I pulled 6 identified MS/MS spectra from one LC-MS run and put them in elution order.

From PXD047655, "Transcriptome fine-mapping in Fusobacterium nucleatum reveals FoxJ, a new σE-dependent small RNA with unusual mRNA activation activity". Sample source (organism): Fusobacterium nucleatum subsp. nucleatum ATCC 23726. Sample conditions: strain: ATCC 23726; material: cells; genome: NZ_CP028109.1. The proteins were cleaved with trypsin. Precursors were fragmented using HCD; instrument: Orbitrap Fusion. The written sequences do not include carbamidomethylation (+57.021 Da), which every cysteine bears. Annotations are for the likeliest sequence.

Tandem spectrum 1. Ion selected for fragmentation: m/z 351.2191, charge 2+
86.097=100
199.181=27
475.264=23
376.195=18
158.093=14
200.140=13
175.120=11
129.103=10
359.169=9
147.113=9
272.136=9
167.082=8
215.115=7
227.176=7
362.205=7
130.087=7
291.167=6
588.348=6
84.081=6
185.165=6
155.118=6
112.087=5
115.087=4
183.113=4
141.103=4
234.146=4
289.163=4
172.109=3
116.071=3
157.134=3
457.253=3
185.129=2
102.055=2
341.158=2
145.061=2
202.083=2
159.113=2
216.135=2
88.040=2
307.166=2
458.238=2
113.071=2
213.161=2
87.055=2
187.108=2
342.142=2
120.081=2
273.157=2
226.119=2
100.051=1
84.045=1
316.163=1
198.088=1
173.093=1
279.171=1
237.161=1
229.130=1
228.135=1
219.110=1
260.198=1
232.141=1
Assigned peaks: immonium L/I at 86.097, immonium R-NH3 at 112.087, int SG at 145.061, y1-NH3 at 158.093, int VS-CO at 159.113, y1 at 175.120, int LV-CO at 185.165, int VS at 187.108, a2 at 199.181, int SGG at 202.083, int LV at 213.161, y2-NH3 at 215.115, b2 at 227.176, y5-H2O²⁺ at 229.130, y2 at 232.141, y3-NH3 at 272.136, y3 at 289.163, y4-NH3 at 359.169, y4 at 376.195, y5-H2O at 457.253, y5-NH3 at 458.238, y5 at 475.264, y6 at 588.348
Likeliest peptide: ILVSGGR
P(correct): 99%
Also possible: none
Monoisotopic mass: 700.4232 Da
Precursor error: +0.7 ppm
Cleavages seen: 6 of 6
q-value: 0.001
Protein's organism: Fusobacterium nucleatum

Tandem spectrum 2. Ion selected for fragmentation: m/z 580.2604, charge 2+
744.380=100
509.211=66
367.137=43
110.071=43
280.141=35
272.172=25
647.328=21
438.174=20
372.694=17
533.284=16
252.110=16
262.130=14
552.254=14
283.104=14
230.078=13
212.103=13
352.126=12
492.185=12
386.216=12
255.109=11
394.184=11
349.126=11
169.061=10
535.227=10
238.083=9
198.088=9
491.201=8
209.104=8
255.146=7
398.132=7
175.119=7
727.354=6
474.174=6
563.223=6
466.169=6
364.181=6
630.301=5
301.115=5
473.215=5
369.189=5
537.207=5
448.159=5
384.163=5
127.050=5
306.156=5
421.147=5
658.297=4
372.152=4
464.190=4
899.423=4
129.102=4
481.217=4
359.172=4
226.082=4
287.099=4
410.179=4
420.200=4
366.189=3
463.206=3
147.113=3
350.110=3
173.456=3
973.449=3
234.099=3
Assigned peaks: b2-H2O at 169.061, y1 at 175.119, b3-H2O at 226.082, int GGD at 230.078, y2-NH3 at 255.146, y2 at 272.172, b4-H2O at 283.104, int GGGD at 287.099, b4 at 301.115, int PNF at 359.172, y6-NH3²⁺ at 364.181, y3-NH3 at 369.189, y6²⁺ at 372.694, y3 at 386.216, b5-H2O at 398.132, int PNFN at 473.215, y4 at 533.284, y5-NH3 at 630.301, y5 at 647.328, y6-NH3 at 727.354, y6 at 744.380, y9 at 973.449
Likeliest peptide: EGGGDPNFNPR
P(correct): 99%
Also possible: none
Monoisotopic mass: 1158.5054 Da
Precursor error: +0.7 ppm
Cleavages seen: 8 of 10
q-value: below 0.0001
Protein's organism: Fusobacterium nucleatum

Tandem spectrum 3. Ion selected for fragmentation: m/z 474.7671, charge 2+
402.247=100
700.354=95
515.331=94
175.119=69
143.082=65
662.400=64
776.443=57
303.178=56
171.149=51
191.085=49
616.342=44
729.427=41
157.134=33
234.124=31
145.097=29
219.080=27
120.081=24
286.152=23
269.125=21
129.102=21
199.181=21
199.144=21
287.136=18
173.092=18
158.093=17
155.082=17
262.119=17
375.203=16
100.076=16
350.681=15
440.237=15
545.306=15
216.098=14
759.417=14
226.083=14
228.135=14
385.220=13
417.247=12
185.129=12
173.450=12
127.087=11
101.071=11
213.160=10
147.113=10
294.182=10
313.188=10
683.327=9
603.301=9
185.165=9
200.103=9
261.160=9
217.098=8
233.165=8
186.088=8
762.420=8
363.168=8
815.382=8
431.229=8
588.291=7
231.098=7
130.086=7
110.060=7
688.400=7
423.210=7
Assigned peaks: immonium F at 120.081, a2 at 145.097, b2-H2O at 155.082, y1-NH3 at 158.093, b2 at 173.092, y1 at 175.119, int LV-CO at 185.165, int LV at 213.160, int TN at 216.098, int VGA at 228.135, int FL-CO at 233.165, int NF-CO at 234.124, int FL at 261.160, int NF at 262.119, b3-H2O at 269.125, y3-NH3 at 286.152, b3 at 287.136, y3 at 303.178, int TNF at 363.168, int NFL at 375.203, y4-NH3 at 385.220, y4 at 402.247, y5 at 515.331, y6 at 662.400, y7-NH3 at 759.417, y7 at 776.443
Likeliest peptide: ATNFLVGAR
P(correct): 99%
Also possible: none
Monoisotopic mass: 947.5189 Da
Precursor error: +0.8 ppm
Cleavages seen: 6 of 8
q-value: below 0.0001
Protein's organism: Fusobacterium nucleatum
Probable co-eluting peptide: VVLLGQDPYHQR, charge 3, m/z 475.59; its peaks: b2 at 199.144, y3 at 440.237, y4 at 603.301, y5 at 700.354, y6 at 815.382

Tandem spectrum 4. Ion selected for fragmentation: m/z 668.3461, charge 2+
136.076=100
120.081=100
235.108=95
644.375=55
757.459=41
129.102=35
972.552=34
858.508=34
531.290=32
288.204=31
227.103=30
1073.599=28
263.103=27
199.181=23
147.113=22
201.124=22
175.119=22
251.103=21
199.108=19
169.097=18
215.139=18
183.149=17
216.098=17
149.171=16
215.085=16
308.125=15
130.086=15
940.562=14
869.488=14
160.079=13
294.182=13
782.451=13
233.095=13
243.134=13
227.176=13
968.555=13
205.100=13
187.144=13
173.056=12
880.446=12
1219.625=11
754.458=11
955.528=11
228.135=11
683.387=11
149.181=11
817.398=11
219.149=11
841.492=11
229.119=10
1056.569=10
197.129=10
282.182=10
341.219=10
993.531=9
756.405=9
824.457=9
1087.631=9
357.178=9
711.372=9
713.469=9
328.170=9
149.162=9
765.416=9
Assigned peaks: immonium F at 120.081, y1 at 175.119, int TL-CO at 187.144, int TL-H2O at 197.129, int LL-CO at 199.181, int TL at 215.139, int TN at 216.098, int LL at 227.176, int LN at 228.135, a2 at 235.108, int EI at 243.134, b2 at 263.103, y2 at 288.204, int LLN at 341.219, int LNE at 357.178, y4 at 531.290, y5 at 644.375, y6 at 757.459, y7 at 858.508, y8-NH3 at 955.528, y8 at 972.552, y9-NH3 at 1056.569, y9 at 1073.599
Likeliest peptide: DFTNTLLNEIR
P(correct): 99%
Also possible: none
Monoisotopic mass: 1334.6830 Da
Precursor error: -4.0 ppm
Cleavages seen: 8 of 10
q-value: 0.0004
Protein's organism: Fusobacterium nucleatum

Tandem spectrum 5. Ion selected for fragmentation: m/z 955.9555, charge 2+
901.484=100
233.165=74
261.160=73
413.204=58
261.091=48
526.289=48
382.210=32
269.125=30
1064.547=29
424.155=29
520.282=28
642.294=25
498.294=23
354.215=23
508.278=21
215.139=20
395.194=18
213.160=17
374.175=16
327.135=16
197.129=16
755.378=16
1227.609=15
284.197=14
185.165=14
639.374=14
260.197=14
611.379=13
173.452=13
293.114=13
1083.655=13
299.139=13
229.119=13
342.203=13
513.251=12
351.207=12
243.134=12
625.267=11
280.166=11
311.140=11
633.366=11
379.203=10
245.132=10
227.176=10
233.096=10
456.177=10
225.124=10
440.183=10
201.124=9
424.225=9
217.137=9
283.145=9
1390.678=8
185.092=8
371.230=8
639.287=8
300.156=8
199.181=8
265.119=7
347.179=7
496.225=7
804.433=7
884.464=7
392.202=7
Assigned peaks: a2 at 233.165, y2 at 260.197, b2 at 261.160, int PGN at 269.125, y3-H2O at 371.230, int LME at 374.175, int PGNI at 382.210, b3 at 392.202, int MEY at 424.155, int EYY at 456.177, int PGNIM at 513.251, y4 at 520.282, y5 at 633.366, int PGNIME at 642.294, y7 at 804.433, y8-NH3 at 884.464, y8 at 901.484, y9 at 1064.547, y10 at 1227.609, y11 at 1390.678
Likeliest peptide: FLMEYYYPGNIMELK
P(correct): 99%
Also possible: none
Monoisotopic mass: 1909.8994 Da
Precursor error: -1.6 ppm
Cleavages seen: 10 of 14
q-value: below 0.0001
Protein's organism: Fusobacterium nucleatum

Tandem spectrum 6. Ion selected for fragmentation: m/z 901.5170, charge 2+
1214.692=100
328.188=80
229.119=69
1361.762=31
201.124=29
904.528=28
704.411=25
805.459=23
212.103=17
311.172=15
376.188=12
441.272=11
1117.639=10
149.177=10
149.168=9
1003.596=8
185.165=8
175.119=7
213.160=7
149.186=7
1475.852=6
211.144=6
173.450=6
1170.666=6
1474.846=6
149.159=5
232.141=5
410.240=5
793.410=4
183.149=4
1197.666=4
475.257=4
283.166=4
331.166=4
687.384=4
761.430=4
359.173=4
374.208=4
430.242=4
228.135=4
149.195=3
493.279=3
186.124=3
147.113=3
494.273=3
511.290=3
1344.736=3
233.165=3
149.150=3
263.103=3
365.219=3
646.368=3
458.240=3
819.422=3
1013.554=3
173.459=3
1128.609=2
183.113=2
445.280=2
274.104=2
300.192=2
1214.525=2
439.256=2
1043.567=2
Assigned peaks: y1 at 175.119, int PI-CO at 183.149, int LV-CO at 185.165, a2 at 201.124, int PI at 211.144, int PN at 212.103, int LV at 213.160, b2 at 229.119, y2 at 232.141, a3 at 300.192, int PNV at 311.172, b3 at 328.188, int FPN at 359.173, int PIY at 374.208, int PNVV at 410.240, b4 at 441.272, int FPNV at 458.240, int TPIY at 475.257, y4 at 494.273, int PNVVT at 511.290, y6-NH3 at 687.384, y6 at 704.411, y7 at 805.459, y8 at 904.528, y9 at 1003.596, y10 at 1117.639, y11-NH3 at 1197.666, y11 at 1214.692, y12-NH3 at 1344.736, y12 at 1361.762, y13 at 1474.846, y13 isotope at 1475.852
Likeliest peptide: DLVIFPNVVTPIYVGR
P(correct): 99%
Also possible: none
Monoisotopic mass: 1801.0138 Da
Precursor error: +3.1 ppm
Cleavages seen: 12 of 15
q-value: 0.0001
Protein's organism: Fusobacterium nucleatum